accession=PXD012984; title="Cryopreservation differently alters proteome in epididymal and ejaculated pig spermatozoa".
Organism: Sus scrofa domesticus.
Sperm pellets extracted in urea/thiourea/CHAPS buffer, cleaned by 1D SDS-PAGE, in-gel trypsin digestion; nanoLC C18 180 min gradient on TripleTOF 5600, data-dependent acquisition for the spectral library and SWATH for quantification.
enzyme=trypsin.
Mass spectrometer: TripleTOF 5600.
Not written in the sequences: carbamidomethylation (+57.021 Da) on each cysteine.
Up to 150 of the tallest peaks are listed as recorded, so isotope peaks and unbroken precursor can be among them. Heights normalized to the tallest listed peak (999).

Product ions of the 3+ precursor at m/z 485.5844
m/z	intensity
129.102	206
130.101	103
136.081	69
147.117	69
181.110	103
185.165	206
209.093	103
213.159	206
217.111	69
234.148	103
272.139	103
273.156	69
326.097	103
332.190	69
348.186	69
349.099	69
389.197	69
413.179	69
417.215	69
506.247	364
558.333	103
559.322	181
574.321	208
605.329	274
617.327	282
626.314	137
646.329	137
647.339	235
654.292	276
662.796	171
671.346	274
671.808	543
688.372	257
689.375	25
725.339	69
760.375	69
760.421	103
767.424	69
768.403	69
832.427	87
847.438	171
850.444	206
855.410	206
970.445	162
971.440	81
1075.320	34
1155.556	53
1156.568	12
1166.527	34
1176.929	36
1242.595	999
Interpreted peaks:
y1-H2O	129.102
a2	185.165
b2	213.159
y2	234.148
SGK internal	273.156
y3	348.186
y5	506.247
y6	605.329
y13++	671.346
b8-H2O	832.427
b8	850.444
y8	855.410
y9	970.445
y9 M+1	971.440
y11	1155.556
y11 M+1	1156.568
y12	1242.595
Match: IVSGKDYSVSANSK
Chance of being right: 90%
Mods: none
Chemical formula: C62H103N17O23
Monoisotopic mass: 1453.7413 Da
Precursor error: -6.8 ppm
Share of listed intensity explained: 46%
Backbone bonds with an ion: 9 of 13
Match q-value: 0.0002
Protein's organism: Sus scrofa
Neutral mass: 1453.731 Da